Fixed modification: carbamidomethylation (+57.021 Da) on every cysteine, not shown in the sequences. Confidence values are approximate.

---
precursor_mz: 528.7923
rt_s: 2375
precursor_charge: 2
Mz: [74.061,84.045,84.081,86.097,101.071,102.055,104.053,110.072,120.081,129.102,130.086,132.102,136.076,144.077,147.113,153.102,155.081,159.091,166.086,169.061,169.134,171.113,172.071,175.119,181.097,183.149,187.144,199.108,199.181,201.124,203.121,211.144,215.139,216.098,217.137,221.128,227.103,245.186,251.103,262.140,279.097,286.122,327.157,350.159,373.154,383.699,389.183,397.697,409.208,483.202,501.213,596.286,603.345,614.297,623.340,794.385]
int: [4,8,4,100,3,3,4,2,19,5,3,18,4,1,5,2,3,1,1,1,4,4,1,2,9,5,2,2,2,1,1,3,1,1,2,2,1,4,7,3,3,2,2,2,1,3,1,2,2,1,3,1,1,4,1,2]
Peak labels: 132.102 y1 +L; 245.186 y2 +I; 211.144 b2 +IP; 614.297 b6; 596.286 b6-H2O; 794.385 b8-H2O; 183.149 a2; 155.081 internal PG; 171.113 internal PT-CO; 181.097 internal PT-H2O; 187.144 internal TI-CO; 199.108 internal PT; 215.139 internal TI; 216.098 internal SQ; 286.122 internal PGM; 373.154 internal PGMS; 501.213 internal PGMSQ; 74.061 Imm-T; 84.045 Imm-Q-NH3; 86.097 Imm-L/I; 101.071 Imm-Q; 104.053 Imm-M
Ranked matches: {"IPGMSQPTIL": 0.55, "none of these": 0.45}
Precursor neutral mass: 1055.570 Da

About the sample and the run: Recorded for this sample: organism: Vibrio anguillarum. Protein cleavage by trypsin. Spectra were acquired by HCD fragmentation; the instrument was Q Exactive.